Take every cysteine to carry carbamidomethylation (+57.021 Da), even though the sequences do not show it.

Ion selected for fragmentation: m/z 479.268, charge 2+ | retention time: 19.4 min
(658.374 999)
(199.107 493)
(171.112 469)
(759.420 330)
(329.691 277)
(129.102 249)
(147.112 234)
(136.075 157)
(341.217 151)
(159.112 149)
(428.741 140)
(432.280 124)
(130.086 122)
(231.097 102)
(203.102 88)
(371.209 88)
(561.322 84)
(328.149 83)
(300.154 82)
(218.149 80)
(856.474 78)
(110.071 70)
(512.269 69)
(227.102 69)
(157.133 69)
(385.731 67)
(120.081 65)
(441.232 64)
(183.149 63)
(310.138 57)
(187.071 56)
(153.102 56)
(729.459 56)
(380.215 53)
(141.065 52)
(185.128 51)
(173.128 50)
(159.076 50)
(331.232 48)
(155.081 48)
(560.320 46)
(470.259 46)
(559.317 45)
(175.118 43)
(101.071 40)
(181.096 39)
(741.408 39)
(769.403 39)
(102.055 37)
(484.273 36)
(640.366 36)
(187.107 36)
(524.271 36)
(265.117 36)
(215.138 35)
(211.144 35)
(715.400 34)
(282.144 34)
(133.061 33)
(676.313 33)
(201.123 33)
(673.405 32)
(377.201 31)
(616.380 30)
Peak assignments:
y_1 +K 147.112
y_2 +A 218.149
y_3 +L 331.232
y_4 +T 432.280
y_5 +E 561.322
y_6 +P 658.374
y_6++ 329.691
y_7 +T 759.420
y_7++ 380.215
y_8 +P 856.474
y_8++ 428.741
b_2 +TP 199.107
b_3 +T 300.154
y_1-H2O 129.102
y_1-NH3 130.086
y_2-NH3 201.123
y_6-H2O 640.366
y_7-H2O 741.408
y_7-H2O++ 371.209
b_2-H2O 181.096
b_3-H2O 282.144
a_2 171.112
precursor-H2O++ 470.259
int LA-CO 157.133
int LA 185.128
int ET-CO 203.102
int TL 215.138
int PE 227.102
int ET 231.097
int TPE-H2O 310.138
int TPE 328.149
int PETL 441.232
int PETLA 512.269
imm(E) 102.055
Peptide: TPTPETLAK [almost certain, 99%]
Theoretical neutral mass: 956.5179 Da; Backbone bonds with an ion: 8 of 8; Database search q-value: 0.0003; From protein: Adenylyl cyclase-associated protein (LOC116292297, A0A6P8HGA7); Neutral mass: 956.521 Da; Order not fixed by the main ion series: none

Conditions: The origin of the sample is Actinia fragacea. The sample: extract: SDT buffer protein extract, trypsin digest. Digestion: trypsin. The mass spectrometer used for acquisition was Q Exactive HF.